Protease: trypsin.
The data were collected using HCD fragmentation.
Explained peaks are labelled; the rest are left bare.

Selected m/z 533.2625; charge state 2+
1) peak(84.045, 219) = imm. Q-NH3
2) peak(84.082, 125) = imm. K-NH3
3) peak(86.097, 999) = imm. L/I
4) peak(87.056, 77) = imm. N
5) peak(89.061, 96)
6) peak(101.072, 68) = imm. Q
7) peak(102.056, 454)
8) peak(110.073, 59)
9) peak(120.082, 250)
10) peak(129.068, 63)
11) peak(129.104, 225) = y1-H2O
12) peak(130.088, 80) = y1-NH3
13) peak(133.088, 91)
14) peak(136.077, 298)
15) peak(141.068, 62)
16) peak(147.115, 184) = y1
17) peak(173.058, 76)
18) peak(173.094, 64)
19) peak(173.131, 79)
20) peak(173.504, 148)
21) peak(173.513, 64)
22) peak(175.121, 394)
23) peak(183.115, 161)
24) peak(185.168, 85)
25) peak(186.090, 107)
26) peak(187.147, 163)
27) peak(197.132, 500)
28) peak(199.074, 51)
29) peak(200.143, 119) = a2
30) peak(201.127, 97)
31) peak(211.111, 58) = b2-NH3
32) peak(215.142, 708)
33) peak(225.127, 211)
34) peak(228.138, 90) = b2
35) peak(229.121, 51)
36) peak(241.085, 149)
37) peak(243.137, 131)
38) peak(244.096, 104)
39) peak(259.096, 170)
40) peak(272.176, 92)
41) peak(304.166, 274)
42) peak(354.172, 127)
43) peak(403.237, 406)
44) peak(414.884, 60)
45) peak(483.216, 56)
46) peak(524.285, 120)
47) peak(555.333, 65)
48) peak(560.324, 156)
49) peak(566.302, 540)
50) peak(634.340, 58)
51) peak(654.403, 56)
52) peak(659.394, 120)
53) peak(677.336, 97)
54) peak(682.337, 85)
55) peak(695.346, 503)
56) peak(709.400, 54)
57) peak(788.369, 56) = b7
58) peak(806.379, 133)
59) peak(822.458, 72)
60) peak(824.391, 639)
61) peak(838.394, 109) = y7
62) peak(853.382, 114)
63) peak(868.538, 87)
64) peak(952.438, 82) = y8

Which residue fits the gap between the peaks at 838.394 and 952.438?
It works out to 114.044, which fits asparagine (N) (residue mass 114.043).

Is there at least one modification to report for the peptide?
No modification to report.

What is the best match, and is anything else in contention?
INSMQDVMK
Confidence: 0.95